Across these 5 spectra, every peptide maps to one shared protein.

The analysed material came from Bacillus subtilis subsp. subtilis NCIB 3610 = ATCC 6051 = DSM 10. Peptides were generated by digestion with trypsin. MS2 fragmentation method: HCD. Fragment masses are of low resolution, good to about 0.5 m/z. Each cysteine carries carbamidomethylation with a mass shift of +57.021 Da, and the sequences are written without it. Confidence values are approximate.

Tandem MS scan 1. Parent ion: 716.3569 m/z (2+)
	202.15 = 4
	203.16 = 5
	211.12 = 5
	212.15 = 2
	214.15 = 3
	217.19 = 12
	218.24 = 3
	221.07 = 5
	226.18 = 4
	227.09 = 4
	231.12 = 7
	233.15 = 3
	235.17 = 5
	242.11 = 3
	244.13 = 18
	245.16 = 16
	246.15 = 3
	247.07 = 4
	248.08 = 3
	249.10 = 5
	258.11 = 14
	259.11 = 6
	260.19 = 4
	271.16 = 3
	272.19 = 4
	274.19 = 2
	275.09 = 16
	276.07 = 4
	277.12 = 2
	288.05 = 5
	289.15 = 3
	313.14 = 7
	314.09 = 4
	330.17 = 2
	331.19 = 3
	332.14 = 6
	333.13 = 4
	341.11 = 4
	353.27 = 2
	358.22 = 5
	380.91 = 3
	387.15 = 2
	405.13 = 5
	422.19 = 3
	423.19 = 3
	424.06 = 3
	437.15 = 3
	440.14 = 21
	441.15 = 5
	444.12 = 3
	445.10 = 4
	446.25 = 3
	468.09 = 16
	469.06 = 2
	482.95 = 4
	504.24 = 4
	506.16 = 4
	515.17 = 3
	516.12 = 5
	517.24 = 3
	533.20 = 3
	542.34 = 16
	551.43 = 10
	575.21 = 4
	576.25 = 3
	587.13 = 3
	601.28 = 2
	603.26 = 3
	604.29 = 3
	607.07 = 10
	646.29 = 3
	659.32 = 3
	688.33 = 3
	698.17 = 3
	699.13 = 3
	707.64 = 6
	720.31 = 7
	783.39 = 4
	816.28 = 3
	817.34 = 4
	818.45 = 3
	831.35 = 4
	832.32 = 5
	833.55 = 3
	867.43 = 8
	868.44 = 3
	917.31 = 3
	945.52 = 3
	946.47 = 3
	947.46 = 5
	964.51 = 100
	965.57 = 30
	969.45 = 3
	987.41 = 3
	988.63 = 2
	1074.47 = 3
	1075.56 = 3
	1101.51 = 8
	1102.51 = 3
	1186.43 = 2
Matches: {"DSQHPFITSMLR": "near certain, 99%"}
Ion assignments: 288.05 = y2, 313.14 = b3-H2O, 440.14 = a4, 468.09 = b4, 469.06 = b4 M+1, 506.16 = y4, 542.34 = y9-H2O²⁺, 551.43 = y9²⁺, 720.31 = y6, 867.43 = y7, 868.44 = y7 M+1, 947.46 = y8-NH3, 964.51 = y8, 965.57 = y8 M+1, 1101.51 = y9, 1102.51 = y9 M+1

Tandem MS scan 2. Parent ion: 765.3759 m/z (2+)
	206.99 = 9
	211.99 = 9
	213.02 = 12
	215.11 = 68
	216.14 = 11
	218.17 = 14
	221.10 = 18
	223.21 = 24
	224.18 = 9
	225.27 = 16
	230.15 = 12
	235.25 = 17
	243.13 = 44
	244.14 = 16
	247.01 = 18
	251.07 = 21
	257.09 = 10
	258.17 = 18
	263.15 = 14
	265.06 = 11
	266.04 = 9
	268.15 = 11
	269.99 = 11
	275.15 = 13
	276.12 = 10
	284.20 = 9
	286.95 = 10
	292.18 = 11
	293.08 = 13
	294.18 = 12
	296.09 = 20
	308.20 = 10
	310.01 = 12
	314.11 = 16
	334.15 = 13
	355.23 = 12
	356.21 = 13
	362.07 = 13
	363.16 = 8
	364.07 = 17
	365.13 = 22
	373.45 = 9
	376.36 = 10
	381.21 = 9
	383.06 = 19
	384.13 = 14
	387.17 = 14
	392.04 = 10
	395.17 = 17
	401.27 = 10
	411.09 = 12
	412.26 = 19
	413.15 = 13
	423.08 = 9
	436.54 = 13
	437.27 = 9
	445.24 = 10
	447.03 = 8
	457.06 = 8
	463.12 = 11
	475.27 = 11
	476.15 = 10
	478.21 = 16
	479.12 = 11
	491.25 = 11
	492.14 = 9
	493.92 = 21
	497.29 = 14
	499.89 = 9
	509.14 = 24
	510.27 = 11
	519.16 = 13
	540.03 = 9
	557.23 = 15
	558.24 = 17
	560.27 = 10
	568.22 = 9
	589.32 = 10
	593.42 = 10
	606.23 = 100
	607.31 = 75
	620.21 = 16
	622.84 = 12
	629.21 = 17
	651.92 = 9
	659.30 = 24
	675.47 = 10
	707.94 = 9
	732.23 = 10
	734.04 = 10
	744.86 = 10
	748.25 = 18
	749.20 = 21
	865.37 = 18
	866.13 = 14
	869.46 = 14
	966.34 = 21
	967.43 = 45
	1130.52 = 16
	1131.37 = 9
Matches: {"ELASYTVCPPHQK": "near certain, 99%"}
Ion assignments: 215.11 = a2, 243.13 = b2, 257.09 = y2-H2O, 275.15 = y2, 296.09 = b3-H2O, 314.11 = b3, 383.06 = b4-H2O, 401.27 = b4, 412.26 = y3, 509.14 = y4, 606.23 = y5, 865.37 = y7, 966.34 = y8

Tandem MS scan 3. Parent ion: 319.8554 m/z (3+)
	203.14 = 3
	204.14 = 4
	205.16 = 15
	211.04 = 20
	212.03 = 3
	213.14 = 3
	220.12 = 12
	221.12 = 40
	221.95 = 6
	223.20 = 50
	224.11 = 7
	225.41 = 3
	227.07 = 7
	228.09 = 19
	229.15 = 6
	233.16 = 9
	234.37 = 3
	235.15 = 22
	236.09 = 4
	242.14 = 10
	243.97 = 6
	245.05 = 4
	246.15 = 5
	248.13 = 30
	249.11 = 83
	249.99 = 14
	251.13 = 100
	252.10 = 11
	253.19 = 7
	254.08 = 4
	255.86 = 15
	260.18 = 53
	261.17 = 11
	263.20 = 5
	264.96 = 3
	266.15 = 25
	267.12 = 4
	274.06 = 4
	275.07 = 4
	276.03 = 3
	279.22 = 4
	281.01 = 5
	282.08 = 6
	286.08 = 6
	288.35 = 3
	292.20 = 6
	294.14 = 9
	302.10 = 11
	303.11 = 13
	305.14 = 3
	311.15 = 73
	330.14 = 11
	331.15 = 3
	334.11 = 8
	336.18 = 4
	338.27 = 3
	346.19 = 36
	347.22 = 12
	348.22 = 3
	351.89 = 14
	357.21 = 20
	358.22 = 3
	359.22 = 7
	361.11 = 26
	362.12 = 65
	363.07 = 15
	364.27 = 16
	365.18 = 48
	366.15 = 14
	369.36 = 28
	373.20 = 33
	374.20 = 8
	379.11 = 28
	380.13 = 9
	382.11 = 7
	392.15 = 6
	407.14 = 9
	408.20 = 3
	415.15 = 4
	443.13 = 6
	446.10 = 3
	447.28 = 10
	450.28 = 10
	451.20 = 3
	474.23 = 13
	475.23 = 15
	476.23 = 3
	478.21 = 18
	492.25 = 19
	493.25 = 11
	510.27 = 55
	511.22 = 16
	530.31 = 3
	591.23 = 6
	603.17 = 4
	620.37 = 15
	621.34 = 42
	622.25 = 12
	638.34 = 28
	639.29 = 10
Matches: {"GYVQHLLK": "near certain, 99%"}
Ion assignments: 221.12 = b2, 242.14 = y2-H2O, 255.86 = y4²⁺, 260.18 = y2, 302.10 = b3-H2O, 369.36 = y6²⁺, 373.20 = y3, 374.20 = y3 M+1, 510.27 = y4, 511.22 = y4 M+1, 638.34 = y5, 639.29 = y5 M+1

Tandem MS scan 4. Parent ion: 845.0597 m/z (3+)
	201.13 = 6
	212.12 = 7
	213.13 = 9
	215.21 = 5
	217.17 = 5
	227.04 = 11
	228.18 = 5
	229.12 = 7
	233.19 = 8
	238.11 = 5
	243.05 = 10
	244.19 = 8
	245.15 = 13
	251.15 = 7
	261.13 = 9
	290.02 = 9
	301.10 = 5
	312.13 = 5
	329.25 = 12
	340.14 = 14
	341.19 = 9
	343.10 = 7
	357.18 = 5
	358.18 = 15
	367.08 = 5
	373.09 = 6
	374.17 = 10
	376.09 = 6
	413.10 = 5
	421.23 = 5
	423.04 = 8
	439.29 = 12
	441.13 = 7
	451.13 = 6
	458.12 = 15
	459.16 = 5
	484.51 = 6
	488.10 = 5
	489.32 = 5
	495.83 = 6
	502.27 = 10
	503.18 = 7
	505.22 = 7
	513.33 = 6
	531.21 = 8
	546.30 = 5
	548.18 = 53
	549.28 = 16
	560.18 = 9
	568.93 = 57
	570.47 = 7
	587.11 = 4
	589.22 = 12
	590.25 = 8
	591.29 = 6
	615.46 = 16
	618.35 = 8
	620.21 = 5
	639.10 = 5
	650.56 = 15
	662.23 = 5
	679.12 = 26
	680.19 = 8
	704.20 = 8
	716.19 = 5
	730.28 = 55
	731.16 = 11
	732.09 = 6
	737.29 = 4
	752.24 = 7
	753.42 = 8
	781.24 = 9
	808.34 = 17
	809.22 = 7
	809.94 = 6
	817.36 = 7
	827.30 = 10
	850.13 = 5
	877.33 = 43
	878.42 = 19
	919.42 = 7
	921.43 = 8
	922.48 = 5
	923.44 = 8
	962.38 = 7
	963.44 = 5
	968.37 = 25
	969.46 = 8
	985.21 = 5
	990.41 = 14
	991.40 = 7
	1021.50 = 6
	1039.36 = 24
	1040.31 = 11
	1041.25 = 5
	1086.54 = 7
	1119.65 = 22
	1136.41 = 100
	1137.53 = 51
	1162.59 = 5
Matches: {"RLTMLDFLEDYPACEMPFER": "near certain, 99%"}
Ion assignments: 340.14 = y5²⁺, 439.29 = b7²⁺, 451.13 = y3, 502.27 = b4, 531.21 = y4-NH3, 548.18 = y4, 549.28 = y4 M+1, 568.93 = y9²⁺, 650.56 = y10²⁺, 662.23 = y5-NH3, 679.12 = y5, 680.19 = y5 M+1, 730.28 = b6, 731.16 = b6 M+1, 808.34 = y6, 809.22 = y6 M+1, 877.33 = b7, 878.42 = b7 M+1, 968.37 = y7, 969.46 = y7 M+1, 990.41 = b8, 991.40 = b8 M+1, 1039.36 = y8, 1040.31 = y8 M+1, 1119.65 = b9, 1136.41 = y9, 1137.53 = y9 M+1

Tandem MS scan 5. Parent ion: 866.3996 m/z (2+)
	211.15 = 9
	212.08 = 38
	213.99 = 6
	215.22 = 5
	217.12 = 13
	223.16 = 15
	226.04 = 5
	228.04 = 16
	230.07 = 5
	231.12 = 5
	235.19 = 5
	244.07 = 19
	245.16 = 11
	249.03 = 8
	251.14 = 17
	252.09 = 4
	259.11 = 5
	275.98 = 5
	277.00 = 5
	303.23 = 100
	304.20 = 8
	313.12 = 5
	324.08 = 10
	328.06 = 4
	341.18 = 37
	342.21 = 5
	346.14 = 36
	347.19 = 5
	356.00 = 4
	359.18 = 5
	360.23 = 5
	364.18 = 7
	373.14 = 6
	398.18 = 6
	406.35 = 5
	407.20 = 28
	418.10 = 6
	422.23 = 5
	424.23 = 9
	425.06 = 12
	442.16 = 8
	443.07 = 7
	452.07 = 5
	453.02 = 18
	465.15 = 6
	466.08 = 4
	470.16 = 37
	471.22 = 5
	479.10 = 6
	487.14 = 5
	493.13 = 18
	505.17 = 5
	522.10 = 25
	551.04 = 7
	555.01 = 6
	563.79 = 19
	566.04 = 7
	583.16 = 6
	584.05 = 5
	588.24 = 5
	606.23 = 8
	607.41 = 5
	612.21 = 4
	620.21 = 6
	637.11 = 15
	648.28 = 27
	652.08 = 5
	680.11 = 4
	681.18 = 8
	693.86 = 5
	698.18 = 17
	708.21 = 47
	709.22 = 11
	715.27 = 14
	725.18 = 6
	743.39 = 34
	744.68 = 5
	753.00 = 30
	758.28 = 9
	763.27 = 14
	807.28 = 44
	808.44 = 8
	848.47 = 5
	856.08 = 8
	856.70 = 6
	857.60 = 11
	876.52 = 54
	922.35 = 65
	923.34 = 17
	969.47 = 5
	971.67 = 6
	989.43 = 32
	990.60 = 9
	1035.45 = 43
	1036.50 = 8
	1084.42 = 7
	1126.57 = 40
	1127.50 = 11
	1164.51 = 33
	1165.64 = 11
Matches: {"LNPNEEIDVADDMTR": "near certain, 99%"}
Ion assignments: 211.15 = b2-NH3, 228.04 = b2, 259.11 = y2-NH3, 407.20 = y3, 422.23 = b4-NH3, 505.17 = y4-NH3, 522.10 = y4, 620.21 = y5-NH3, 637.11 = y5, 708.21 = y6, 709.22 = y6 M+1, 753.00 = y13²⁺, 807.28 = y7, 808.44 = y7 M+1, 857.60 = parent-H2O²⁺, 922.35 = y8, 923.34 = y8 M+1, 1035.45 = y9, 1036.50 = y9 M+1, 1164.51 = y10, 1165.64 = y10 M+1

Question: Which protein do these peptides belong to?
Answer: Bifunctional cytochrome P450/NADPH--P450 reductase 2 (cypB, O08336).

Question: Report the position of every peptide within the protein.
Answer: LNPNEEIDVADDMTR (135-149), DSQHPFITSMLR (170-181), ELASYTVCPPHQK (770-782), RLTMLDFLEDYPACEMPFER (802-821), GYVQHLLK (978-985).

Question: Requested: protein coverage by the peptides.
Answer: The coverage comes to 68 of 1054 residues, or 6%.